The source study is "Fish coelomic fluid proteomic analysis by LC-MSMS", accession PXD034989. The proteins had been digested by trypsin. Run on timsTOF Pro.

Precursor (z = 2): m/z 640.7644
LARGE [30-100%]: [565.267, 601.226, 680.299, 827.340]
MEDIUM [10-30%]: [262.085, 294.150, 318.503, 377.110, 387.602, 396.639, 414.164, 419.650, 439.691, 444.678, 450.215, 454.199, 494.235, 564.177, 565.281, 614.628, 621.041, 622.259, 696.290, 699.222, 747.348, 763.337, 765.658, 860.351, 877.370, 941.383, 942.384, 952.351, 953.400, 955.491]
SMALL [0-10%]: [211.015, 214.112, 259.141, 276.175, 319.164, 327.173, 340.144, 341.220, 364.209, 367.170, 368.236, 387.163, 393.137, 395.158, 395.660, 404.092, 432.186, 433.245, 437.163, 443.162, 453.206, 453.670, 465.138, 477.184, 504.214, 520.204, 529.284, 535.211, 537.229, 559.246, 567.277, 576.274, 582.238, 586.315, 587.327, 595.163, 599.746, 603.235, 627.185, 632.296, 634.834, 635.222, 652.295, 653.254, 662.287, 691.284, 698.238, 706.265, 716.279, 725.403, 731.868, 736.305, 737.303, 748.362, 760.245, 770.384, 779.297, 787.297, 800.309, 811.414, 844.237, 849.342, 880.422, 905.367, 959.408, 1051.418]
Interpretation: (-17.03)-QEVNM(+15.99)DAMSTR
Confidence in the match: high, 99%
Theoretical neutral mass: 1279.5173 Da
Explained intensity: 30%
Bond coverage: 5 of 10
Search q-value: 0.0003
Fragment ions: 680.299 -> y6, 827.340 -> y7, 601.226 -> b5, 763.337 -> y7-CH4SO, 494.235 -> y4, 699.222 -> b6-NH3, 454.199 -> b4, 565.281 -> y5, 941.383 -> y8, 537.229 -> b5-CH4SO, 787.297 -> b7, 437.163 -> b4-NH3, 698.238 -> b6-H2O, 340.144 -> b3, 662.287 -> y6-H2O, 259.141 -> y2-NH3